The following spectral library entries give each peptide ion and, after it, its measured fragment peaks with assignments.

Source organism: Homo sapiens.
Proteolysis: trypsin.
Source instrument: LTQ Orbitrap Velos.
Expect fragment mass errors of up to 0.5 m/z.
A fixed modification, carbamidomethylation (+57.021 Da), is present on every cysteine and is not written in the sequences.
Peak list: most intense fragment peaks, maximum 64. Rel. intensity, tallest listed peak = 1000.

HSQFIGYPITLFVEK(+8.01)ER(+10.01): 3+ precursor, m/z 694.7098
211.1 <89> 294.2 <167> 312.2 <87> 314.2 <90>[y2]
413.3 <168>[y6^2] 417.0 <206> 450.3 <242>[y3] 457.0 <111>
465.9 <139>[b8^2] 469.3 <214> 489.3 <104> 508.6 <123>
520.5 <280>[y8^2] 546.3 <157> 554.9 <123> 563.9 <316>[b10-H2O^2]
572.6 <130> 579.3 <398>[y4] 611.6 <234> 613.4 <183>[b5]
623.9 <241> 625.5 <946>[y10^2] 672.7 <438> 673.6 <383>
677.5 <358> 678.4 <667>[y5] 679.5 <430> 682.8 <589>
683.5 <407> 686.0 <482> 735.6 <425>[y12^2] 745.4 <133>
774.4 <215> 791.7 <303> 792.6 <311> 815.4 <484>[b7-H2O]
825.5 <905>[y6] 826.5 <364>[y6 isotope] 833.3 <845>[b7] 834.4 <424>[b7 isotope]
865.3 <440>[y14^2] 866.1 <355> 884.3 <212> 920.7 <364>
921.6 <484> 929.7 <843>[y15^2] 930.5 <214> 938.5 <353>[y7]
973.2 <1000>[y16^2] 974.0 <271> 978.1 <411> 1025.5 <99>
1039.6 <579>[y8] 1040.6 <240>[y8 isotope] 1043.5 <119>[b9] 1050.6 <158>
1126.5 <140>[b10-H2O] 1127.6 <93>[b10-H2O isotope] 1149.5 <448> 1150.5 <228>
1151.6 <89> 1179.5 <263> 1249.7 <262>[y10] 1250.7 <157>[y10 isotope]
Match confidence: almost certain, 99%